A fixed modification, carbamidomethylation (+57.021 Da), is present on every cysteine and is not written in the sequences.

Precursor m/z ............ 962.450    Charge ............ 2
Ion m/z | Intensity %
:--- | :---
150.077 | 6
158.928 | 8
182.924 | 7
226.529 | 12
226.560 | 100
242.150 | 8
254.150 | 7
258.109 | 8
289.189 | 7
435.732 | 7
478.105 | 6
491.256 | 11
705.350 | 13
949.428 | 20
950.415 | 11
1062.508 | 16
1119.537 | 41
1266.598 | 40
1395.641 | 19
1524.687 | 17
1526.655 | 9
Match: ASLQEEFGLEDDVATSGR
How sure: high, 90%
Formula: C80H126N22O33; Observed mass: 1922.885 Da; Residues the ladder does not order: A1-Q4, E10-D11, D12-V13, A14-R18
Annotation: [(1119.537, "y11+"), (1266.598, "y12+"), (949.428, "y9+"), (1395.641, "y13+"), (1524.687, "y14+"), (1062.508, "y10+"), (705.350, "y7+"), (491.256, "y5+"), (242.150, "int. LQ"), (258.109, "int. QE"), (254.150, "b3-H2O+")]

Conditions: The biological source of the sample is Fervidobacterium changbaicum. Sample details: strain: CBS-1; genome: CP026721. Digest: trypsin. The measurements were made on Orbitrap Exploris 480.